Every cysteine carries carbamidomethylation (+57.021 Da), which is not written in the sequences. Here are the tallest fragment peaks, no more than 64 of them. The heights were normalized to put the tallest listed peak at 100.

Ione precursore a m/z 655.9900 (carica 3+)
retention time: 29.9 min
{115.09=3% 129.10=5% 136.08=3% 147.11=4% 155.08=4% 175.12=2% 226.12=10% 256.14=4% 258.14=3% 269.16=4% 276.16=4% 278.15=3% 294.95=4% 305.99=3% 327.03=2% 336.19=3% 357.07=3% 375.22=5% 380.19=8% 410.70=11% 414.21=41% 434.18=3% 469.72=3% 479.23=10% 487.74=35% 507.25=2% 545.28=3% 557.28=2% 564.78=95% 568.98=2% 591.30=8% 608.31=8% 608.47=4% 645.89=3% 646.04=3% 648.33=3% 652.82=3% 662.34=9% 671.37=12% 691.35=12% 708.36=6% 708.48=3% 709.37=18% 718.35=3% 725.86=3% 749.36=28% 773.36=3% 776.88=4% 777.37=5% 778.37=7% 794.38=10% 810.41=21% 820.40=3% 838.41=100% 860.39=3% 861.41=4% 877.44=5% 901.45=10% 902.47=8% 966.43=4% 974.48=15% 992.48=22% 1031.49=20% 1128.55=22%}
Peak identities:
y1-H2O	129.10
y1	147.11
internal-PG	155.08
internal-QP	226.12
b4++	256.14
y2-H2O	258.14
y2	276.16
y3	375.22
internal-PGPQ	380.19
b7-H2O++	410.70
b3	414.21
y9-NH3++	479.23
y9++	487.74
y10-H2O++	507.25
y11++	564.78
y5	591.30
b5	608.31
b12++	652.82
y6	662.34
b6-H2O	691.35
b6	709.37
y7	749.36
y15++	776.88
y15++ 13C	777.37
a7	810.41
b7-H2O	820.40
b7	838.41
y8-NH3	860.39
y8	877.44
y9	974.48
b9	992.48
y10	1031.49
y11	1128.55
Candidate peptides:
  REQPPTEPGPQSASEVEK (99%)
Calculated monoisotopic mass: 1964.9439 Da
Explained intensity: 81%
Organism: Homo sapiens
Order not fixed by the main ion series: R1-Q3, S14-E15

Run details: The sample derives from Homo sapiens. The peptides result from digestion with trypsin. The experiment used HCD for fragmentation.